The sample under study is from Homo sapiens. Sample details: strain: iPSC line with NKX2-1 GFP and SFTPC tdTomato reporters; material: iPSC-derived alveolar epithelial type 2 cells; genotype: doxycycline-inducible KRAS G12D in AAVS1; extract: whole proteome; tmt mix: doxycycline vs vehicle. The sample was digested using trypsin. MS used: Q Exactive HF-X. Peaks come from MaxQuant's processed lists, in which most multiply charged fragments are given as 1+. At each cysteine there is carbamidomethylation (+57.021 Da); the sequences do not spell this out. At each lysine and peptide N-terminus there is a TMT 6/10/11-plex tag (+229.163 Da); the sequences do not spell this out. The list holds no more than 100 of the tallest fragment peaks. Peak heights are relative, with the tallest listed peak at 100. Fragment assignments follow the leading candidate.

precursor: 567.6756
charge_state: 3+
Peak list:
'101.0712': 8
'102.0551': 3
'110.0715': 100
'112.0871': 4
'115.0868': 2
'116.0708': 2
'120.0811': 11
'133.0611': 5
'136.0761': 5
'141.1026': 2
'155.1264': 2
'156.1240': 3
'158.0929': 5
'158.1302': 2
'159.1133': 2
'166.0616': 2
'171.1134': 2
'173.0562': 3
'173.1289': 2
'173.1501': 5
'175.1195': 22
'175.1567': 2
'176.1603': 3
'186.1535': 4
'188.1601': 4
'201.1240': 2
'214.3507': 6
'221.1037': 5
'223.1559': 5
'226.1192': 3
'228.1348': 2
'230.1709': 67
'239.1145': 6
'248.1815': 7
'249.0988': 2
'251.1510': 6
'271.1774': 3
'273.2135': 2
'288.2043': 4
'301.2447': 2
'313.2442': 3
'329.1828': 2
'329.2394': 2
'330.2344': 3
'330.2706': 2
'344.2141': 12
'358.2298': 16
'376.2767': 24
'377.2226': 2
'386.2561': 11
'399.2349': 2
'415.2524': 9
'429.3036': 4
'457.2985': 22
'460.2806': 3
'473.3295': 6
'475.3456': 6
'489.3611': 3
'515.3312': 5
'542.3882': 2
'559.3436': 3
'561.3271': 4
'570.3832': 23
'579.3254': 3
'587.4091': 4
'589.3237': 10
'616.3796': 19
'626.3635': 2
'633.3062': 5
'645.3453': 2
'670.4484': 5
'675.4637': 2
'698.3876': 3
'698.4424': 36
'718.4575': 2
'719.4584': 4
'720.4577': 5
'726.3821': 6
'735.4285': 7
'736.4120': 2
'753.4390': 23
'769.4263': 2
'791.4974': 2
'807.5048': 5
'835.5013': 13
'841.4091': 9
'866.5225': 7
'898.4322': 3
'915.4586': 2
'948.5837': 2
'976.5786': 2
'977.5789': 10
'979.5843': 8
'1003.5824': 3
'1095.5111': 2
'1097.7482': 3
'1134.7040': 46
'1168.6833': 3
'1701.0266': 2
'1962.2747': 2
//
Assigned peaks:
- 110.0715: H immonium
- 230.1709: tag ion
- 698.4424: b4
- 753.4390: y6
- 570.3832: b3
- 457.2985: b2
- 175.1195: y1
- 616.3796: y5
- 358.2298: b1
- 835.5013: b5
- 101.0712: Q immonium
- 866.5225: y7
- 735.4285: y6-18
- 251.1510: internal HL
- 239.1145: internal HT
- 515.3312: y4
- 807.5048: a5
- 670.4484: a4
- 158.0929: y1-17
- 223.1559: internal HL-28
- 221.1037: internal HT-18
- 429.3036: a2
- 288.2043: y2
- 112.0871: R-17 immonium
- 1003.5824: y8
- 1168.6833: b8-18
- 330.2344: a1
- 271.1774: y2-17
- 173.1289: internal TV-28
- 329.1828: internal TVQ
- 201.1240: internal TV
- 542.3882: a3
- 377.2226: y6^2
- 736.4120: y6-17
- 1701.0266: precursor
- 948.5837: b6
- 228.1348: internal VQ
- 399.2349: y3-17
Ranking:
* QVLQHLHTVQLR, high, 99%
Calculated mass: 1700.0049 Da
Precursor error: +0.1 ppm
Matched intensity: 59%
Bonds covered: 10 of 11
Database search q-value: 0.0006
From protein: Tonsoku-like protein (TONSL, Q96HA7)
Location: 432-443
Order not shown by the fragments: V9-Q10